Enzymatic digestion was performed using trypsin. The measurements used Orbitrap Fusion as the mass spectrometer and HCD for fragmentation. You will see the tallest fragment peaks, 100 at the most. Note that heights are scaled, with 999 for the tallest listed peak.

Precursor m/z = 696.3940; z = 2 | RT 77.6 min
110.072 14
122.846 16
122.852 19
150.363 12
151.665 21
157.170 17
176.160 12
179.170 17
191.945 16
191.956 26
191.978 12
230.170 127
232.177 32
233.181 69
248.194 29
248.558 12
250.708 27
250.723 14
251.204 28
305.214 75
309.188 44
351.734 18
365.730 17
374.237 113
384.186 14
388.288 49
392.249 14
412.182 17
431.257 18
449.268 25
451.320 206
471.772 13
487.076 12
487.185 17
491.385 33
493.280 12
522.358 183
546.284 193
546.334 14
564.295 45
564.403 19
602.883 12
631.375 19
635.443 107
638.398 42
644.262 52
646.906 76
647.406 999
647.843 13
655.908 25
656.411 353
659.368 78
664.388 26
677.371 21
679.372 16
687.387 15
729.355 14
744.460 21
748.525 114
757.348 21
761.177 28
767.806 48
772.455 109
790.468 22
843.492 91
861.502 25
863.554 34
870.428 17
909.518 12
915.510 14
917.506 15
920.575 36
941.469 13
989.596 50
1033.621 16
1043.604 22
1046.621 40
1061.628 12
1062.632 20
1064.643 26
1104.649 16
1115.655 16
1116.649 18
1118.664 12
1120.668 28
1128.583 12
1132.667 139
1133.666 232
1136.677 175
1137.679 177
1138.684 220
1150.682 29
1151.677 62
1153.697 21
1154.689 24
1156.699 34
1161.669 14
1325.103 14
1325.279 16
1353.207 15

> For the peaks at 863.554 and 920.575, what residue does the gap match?
Observed 57.021, residue mass 57.021, matched to glycine (G).

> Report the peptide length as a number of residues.
Residues: 7.

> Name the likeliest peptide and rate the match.
[TMTpro]-S[Phospho]GDILAK[TMTpro]
Conf.: 99%
Alternatives: none

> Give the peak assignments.
451.320: y1 | 522.358: y2 | 635.443: y3 | 748.525: y4 | 863.554: y5 | 920.575: y6 | 644.262: b3 | 757.348: b4 | 870.428: b5 | 941.469: b6 | 431.257: b2-H3PO4 | 546.284: b3-H3PO4 | 659.368: b4-H3PO4 | 772.455: b5-H3PO4 | 843.492: b6-H3PO4 | 729.355: a4 | 647.406: p-H3PO4^2 | 687.387: p-H2O^2 | 305.214: whole tag